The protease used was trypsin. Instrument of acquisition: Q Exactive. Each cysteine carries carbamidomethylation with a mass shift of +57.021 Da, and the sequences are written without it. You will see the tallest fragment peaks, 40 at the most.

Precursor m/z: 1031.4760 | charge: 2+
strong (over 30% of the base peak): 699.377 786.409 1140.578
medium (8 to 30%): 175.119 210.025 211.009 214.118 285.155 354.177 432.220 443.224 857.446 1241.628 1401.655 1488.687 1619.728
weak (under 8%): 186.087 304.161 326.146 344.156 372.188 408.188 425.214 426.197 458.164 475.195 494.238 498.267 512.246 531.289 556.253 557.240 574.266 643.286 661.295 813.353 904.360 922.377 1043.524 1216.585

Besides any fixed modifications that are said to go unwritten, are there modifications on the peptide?
No reportable modification.

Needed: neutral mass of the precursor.
The expression (m/z − 1.00728) × 2 evaluates to 2060.937 Da.

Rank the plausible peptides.
1. VNASAMSCTPWASPAVQER, probability 99%

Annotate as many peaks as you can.
175.119	y1
186.087	NA internal
214.118	b2
285.155	b3
304.161	y2
344.156	NASA internal
354.177	b4-H2O
372.188	b4
425.214	b5-H2O
426.197	b5-NH3
432.220	y3
443.224	b5
531.289	y4
556.253	b6-H2O
557.240	b6-NH3
574.266	b6
643.286	b7-H2O
661.295	b7
699.377	y6
786.409	y7
857.446	y8
904.360	b9-H2O
922.377	b9
1043.524	y9
1140.578	y10
1241.628	y11
1401.655	y12
1488.687	y13
1619.728	y14

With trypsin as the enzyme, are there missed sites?
None.

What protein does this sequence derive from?
Alveolin domain containing intermediate filament IMC3 (BN1205_038290, A0A0F7V9N9), residues 514 to 532.

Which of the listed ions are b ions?
b2, b3, b4, b5, b6, b7 and b9.